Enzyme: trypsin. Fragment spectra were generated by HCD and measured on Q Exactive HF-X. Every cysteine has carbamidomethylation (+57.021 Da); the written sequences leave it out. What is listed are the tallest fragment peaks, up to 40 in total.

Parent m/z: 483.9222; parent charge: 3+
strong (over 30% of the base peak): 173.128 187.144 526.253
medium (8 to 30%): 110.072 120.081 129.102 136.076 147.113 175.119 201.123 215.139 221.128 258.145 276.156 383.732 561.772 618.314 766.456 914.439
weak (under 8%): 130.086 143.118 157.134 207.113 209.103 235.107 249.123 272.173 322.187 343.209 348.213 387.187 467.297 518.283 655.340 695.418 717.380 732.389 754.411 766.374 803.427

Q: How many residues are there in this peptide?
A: It contains 12 residues.

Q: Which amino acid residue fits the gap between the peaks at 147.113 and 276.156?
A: The peaks are 129.043 apart, matching glutamate (E) with residue mass 129.043.

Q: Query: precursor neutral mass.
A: 1448.745 Da, obtained as 3 × (m/z − 1.00728).

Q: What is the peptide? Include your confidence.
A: TILAHCVHLEEK
Conf.: very strong
Other possibilities: none in contention

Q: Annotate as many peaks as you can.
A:
110.072	immonium H
129.102	y1-H2O
130.086	y1-NH3
147.113	y1
187.144	a2
209.103	int AH
215.139	b2
258.145	y2-H2O
276.156	y2
322.187	int LAH
387.187	y3-H2O
518.283	y4
526.253	y8²⁺
561.772	y9²⁺
618.314	y10²⁺
655.340	y5
754.411	y6
914.439	y7

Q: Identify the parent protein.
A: Probable guanine deaminase (A0A0F7SYG0), residues 290 to 301 (other genes whose proteins hold it: 1).

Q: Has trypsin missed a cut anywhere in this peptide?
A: No, none.

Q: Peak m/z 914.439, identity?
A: m/z 914.439 is assigned as y7, that is, the last 7 residues (CVHLEEK), charge 1+.